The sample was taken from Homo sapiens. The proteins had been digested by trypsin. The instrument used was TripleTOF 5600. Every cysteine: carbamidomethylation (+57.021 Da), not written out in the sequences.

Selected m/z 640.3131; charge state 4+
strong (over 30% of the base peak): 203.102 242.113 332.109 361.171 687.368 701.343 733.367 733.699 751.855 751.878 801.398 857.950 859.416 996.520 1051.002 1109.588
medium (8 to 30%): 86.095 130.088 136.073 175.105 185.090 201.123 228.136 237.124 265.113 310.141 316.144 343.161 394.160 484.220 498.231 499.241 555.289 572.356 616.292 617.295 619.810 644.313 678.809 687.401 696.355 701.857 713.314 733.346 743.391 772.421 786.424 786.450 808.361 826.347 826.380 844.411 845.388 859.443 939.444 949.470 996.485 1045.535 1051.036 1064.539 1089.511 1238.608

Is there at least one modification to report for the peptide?
No, nothing to report.

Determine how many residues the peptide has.
It has 23 residues.

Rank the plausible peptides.
TTGTPPDSSLVTYELHSRPEQDK (0.99)

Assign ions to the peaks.
733.699: y19+++ isotope
801.398: y13++
733.367: y19+++
701.343: y11++
751.855: y12++
859.416: y7
203.102: b2
242.113: b3-H2O
361.171: b4
857.950: y14++
1051.002: y18++
310.141: internal PPD
86.095: imm L/I
996.485: y8
619.810: y10++
175.105: a2
394.160: internal TYE
939.444: b10-H2O
826.347: b9-H2O
1238.608: y10
201.123: internal SL
555.289: y9++
343.161: b4-H2O
616.292: y5
185.090: b2-H2O
136.073: imm Y
130.088: y1-NH3